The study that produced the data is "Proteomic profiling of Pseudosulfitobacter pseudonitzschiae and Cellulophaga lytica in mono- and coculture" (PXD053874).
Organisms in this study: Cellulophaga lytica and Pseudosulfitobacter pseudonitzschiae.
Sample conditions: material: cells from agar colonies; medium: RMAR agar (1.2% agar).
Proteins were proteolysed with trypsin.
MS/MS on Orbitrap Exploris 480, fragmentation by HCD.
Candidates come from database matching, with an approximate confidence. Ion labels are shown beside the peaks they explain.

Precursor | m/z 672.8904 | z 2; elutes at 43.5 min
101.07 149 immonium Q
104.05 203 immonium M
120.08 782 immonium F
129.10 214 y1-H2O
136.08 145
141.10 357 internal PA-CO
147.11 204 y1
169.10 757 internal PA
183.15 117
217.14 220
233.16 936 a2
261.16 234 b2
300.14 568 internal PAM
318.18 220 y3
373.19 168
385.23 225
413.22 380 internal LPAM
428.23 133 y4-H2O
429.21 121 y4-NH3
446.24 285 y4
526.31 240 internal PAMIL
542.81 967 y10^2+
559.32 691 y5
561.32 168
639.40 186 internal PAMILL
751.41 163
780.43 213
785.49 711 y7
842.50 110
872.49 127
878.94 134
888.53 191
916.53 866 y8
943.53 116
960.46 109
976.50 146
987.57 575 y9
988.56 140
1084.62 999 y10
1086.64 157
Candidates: {"FLPAMILLQNGK": 0.99}
Modified residues: none
Molecular formula: C63H105N15O15S
Calculated monoisotopic mass: 1343.7635 Da
Backbone bonds with an ion: 8 of 11
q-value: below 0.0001
Source protein: Glycosyl transferase family 2 (Celly_0056, F0RFE9)
Location: 176-187
Taxon: Cellulophaga lytica
Measured neutral mass: 1343.766 Da